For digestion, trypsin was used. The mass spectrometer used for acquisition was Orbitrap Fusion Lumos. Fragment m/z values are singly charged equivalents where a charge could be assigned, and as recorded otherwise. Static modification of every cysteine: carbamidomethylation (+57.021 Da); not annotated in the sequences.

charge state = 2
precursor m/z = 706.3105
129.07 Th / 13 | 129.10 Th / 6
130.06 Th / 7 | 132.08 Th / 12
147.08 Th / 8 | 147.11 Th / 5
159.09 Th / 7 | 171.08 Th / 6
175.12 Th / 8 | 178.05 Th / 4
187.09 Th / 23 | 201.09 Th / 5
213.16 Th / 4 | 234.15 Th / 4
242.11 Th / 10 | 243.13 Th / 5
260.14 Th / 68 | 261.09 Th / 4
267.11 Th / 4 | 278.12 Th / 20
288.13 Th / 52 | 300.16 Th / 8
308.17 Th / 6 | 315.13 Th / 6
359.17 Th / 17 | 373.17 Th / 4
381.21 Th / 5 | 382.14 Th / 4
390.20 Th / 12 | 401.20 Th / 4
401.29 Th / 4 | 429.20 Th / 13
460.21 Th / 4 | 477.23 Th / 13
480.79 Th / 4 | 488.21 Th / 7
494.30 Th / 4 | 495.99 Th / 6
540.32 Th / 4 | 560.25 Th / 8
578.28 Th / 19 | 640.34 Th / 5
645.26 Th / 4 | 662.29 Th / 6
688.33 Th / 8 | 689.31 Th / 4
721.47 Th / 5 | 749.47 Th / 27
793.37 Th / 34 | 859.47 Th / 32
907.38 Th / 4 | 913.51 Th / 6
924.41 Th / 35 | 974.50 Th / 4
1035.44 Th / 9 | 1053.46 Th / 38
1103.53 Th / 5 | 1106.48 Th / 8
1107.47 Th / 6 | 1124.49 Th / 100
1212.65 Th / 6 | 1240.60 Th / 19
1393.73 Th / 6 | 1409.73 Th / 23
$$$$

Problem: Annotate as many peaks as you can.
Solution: 147.11 -> y1, 390.20 -> y3, 477.23 -> y4, 578.28 -> y5, 793.37 -> y7, 924.41 -> y8, 1053.46 -> y9, 1124.49 -> y10, 288.13 -> b2, 359.17 -> b3, 488.21 -> b4, 129.10 -> y1-H2O, 373.17 -> y3-NH3, 688.33 -> y6-H2O, 689.31 -> y6-NH3, 1035.44 -> y9-H2O, 1106.48 -> y10-H2O, 1107.47 -> y10-NH3, 260.14 -> a2, 201.09 -> internal AE, 261.09 -> internal EM, 159.09 -> imm(W)

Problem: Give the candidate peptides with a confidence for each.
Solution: TWAEMSQTSNEK
Est. probability: 99%

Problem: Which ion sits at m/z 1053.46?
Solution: Ion: y9. m/z: 1053.46. Corresponds to the last 9 residues (EMSQTSNEK), charge 1+.

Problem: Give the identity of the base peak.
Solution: At m/z 1124.49 the ion is y10, which denotes the last 10 residues (AEMSQTSNEK), charge 1+.

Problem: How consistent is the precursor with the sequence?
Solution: The m/z calculates to 706.3115, so the error is -1.5 ppm.